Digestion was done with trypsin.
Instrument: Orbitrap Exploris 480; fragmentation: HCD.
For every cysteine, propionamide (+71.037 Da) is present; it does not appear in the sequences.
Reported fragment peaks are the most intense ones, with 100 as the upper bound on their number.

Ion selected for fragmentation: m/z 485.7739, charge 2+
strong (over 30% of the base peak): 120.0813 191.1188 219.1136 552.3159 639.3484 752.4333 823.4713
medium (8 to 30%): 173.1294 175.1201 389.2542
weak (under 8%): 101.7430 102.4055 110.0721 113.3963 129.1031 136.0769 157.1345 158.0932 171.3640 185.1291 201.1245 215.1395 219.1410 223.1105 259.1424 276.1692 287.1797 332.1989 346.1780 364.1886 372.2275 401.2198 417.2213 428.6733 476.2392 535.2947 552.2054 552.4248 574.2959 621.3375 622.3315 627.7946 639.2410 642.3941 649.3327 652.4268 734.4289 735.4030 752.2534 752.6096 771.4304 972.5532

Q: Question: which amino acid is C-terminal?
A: Arginine, symbol R.

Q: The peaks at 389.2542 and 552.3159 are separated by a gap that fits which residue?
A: The gap comes to 163.0617. The residue that fits is tyrosine (Y), residue mass 163.0633.

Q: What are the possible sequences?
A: FALSYITR - firm

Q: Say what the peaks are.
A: 120.0813 imm(F) | 136.0769 imm(Y) | 157.1345 AL-28 internal | 158.0932 y1-17 | 173.1294 LS-28 internal | 175.1201 y1 | 185.1291 AL internal | 191.1188 a2 | 201.1245 LS internal | 215.1395 IT internal | 219.1136 b2 | 259.1424 y2-17 | 276.1692 y2 | 332.1989 b3 | 346.1780 LSY-18 internal | 364.1886 LSY internal | 372.2275 y3-17 | 389.2542 y3 | 401.2198 b4-18 | 535.2947 y4-17 | 552.3159 y4 | 621.3375 y5-18 | 639.3484 y5 | 734.4289 y6-18 | 735.4030 y6-17 | 752.4333 y6 | 823.4713 y7